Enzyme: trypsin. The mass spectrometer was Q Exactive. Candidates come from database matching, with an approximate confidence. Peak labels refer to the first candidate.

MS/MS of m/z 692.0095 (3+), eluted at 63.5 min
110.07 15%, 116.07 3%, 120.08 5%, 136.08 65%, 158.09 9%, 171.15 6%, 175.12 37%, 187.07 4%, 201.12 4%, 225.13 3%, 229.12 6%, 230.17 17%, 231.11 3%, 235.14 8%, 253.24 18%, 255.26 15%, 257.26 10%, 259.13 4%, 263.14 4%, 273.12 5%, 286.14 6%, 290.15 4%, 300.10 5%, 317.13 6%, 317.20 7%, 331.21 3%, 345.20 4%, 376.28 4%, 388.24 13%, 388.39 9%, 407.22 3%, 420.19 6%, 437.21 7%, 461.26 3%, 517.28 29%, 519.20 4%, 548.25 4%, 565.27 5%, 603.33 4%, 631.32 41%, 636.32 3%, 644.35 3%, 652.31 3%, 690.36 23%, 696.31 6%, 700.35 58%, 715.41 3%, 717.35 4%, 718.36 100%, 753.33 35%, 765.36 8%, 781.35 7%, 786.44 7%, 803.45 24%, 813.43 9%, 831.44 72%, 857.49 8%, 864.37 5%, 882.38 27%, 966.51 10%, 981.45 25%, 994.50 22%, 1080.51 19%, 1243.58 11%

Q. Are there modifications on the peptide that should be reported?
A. Yes, record a TMT 6/10/11-plex tag on the N-terminus.

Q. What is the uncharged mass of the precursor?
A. M = (m/z − 1.00728) × 3 = 2073.007 Da.

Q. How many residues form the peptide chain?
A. Its length is 16 residues.

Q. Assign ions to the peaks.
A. 175.12 is y1 +R | 290.15 is y2 +D | 437.21 is y3 +F | 565.27 is y4 +Q | 696.31 is y5 +M | 753.33 is y6 +G | 882.38 is y7 +E | 981.45 is y8 +V | 1080.51 is y9 +V | 1243.58 is y10 +Y | 317.20 is b1 +(+229.16)-S | 388.24 is b2 +A | 517.28 is b3 +E | 631.32 is b4 +N | 718.36 is b5 +S | 831.44 is b6 +L | 994.50 is b7 +Y | 158.09 is y1-NH3 | 273.12 is y2-NH3 | 420.19 is y3-NH3 | 548.25 is y4-NH3 | 864.37 is y7-H2O | 700.35 is b5-H2O | 813.43 is b6-H2O | 603.33 is a4 | 690.36 is a5 | 803.45 is a6 | 966.51 is a7 | 187.07 is int. EG | 201.12 is int. SL | 229.12 is int. VE | 235.14 is int. YV-CO | 263.14 is int. YV | 286.14 is int. VEG | 317.13 is int. GMQ | 120.08 is imm(F) | 136.08 is imm(Y) | 230.17 is cleaved tag

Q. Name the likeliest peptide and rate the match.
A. (+229.16)-SAENSLYVVEGMQFDR (near certain)

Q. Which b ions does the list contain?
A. b1, b2, b3, b4, b5, b6 and b7.